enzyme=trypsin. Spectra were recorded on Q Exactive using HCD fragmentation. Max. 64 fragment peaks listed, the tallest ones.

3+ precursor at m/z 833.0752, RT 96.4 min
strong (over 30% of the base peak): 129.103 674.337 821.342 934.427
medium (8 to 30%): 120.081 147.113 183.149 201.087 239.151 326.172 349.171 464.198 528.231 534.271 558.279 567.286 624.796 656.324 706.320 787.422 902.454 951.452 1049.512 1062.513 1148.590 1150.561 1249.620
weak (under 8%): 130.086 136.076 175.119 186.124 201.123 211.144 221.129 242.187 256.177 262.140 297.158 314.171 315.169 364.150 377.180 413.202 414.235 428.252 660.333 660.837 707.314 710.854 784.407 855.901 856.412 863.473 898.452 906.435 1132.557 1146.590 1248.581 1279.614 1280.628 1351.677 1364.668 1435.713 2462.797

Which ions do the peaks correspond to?
y1 at 147.113, y2 at 262.140, y3 at 349.171, y4 at 464.198, y6 at 674.337, y7 at 787.422, y8 at 902.454, y9 at 1049.512, y10 at 1150.561, y11 at 1249.620, y12 at 1364.668, y13 at 1435.713, b2 at 256.177, b4 at 534.271, b6 at 706.320, b7 at 821.342, b8 at 934.427, b9 at 1062.513, b10^2 at 567.286, b11 at 1248.581, b11^2 at 624.796, b15^2 at 855.901, y1-H2O at 129.103, y1-NH3 at 130.086, y6-H2O at 656.324, y10-H2O at 1132.557, b2-NH3 at 239.151, b2-NH3^2 at 120.081, b10-H2O^2 at 558.279, a8 at 906.435, internal-LP-CO at 183.149, internal-VT at 201.123, internal-LP at 211.144, internal-LK at 242.187, internal-KAD at 315.169, internal-DLP at 326.172, internal-TFD at 364.150, internal-PIDS at 413.202, internal-KADV at 414.235, internal-DLKA at 428.252, internal-PIDSD at 528.231, imm. Y at 136.076

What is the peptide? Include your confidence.
VRYDGDDLKADVTFDLPIDSDK
Confidence in the match: 99%
Other possibilities: none

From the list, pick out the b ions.
b2, b4, b6, b7, b8, b9, b10, b11 and b15.